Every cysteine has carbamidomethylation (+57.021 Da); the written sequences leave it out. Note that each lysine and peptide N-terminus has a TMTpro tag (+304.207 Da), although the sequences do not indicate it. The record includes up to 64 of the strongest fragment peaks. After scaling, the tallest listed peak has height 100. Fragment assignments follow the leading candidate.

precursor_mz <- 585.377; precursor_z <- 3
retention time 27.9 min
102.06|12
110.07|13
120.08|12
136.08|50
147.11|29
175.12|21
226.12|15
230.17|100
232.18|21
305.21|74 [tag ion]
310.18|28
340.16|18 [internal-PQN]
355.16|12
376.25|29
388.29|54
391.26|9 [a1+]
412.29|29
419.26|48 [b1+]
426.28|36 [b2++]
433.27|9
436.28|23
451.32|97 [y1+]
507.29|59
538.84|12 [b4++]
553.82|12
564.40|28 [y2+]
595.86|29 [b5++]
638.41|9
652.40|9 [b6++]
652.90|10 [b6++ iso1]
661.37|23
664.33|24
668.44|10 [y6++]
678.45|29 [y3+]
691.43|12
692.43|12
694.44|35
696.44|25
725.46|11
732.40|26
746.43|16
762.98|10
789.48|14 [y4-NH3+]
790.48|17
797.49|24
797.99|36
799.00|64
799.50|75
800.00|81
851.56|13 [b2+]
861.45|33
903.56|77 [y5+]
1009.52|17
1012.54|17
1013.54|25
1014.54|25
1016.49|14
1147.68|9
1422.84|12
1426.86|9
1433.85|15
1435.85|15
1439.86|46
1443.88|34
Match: NKPQNIK, 99%
Calculated mass: 1753.1032 Da
Intensity explained: 28%
Backbone bonds with an ion: 5 of 6
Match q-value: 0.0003
Order not fixed by the main ion series: P3-Q4

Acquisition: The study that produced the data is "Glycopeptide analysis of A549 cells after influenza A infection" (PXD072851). Experimental condition: organism: Homo sapiens; influenza A virus; strain: A549; material: cells; fraction: F13. The sample was digested using trypsin. Fragmented by HCD.